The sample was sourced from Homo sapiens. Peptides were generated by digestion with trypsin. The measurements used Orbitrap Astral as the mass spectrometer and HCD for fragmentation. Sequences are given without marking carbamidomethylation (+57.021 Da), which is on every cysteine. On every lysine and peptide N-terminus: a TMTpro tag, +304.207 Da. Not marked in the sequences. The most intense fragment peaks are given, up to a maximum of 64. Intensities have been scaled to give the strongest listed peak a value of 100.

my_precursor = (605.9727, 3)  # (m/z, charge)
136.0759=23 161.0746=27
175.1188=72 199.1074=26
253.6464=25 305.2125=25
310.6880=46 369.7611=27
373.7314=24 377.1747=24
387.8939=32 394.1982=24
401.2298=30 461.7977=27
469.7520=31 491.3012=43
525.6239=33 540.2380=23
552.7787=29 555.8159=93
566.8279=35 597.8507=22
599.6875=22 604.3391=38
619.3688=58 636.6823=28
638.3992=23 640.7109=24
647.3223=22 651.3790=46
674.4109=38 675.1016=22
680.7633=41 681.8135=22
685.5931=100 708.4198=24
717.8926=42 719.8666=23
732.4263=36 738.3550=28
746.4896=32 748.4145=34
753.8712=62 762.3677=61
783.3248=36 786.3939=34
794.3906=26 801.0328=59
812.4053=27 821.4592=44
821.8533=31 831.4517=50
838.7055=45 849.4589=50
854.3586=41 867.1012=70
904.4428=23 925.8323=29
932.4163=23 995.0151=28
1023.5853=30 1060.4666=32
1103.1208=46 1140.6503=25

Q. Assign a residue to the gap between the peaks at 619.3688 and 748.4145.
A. The residue mass of glutamate (E) is 129.0426, which matches the gap of 129.0457.

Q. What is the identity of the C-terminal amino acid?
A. Residue: arginine (R).

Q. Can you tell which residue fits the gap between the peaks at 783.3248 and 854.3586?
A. It works out to 71.0338, which fits alanine (A) (residue mass 71.0371).

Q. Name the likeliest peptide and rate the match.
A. SGGIETIANEYSDR (confidence 0.99)

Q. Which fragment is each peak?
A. [(175.12, "y1"), (377.17, "y3"), (540.24, "y4"), (783.32, "y6"), (854.36, "y7"), (619.37, "b4"), (748.41, "b5"), (849.46, "b6"), (831.45, "b6-18"), (821.46, "a6"), (136.08, "Imm-Y"), (305.21, "tag ion")]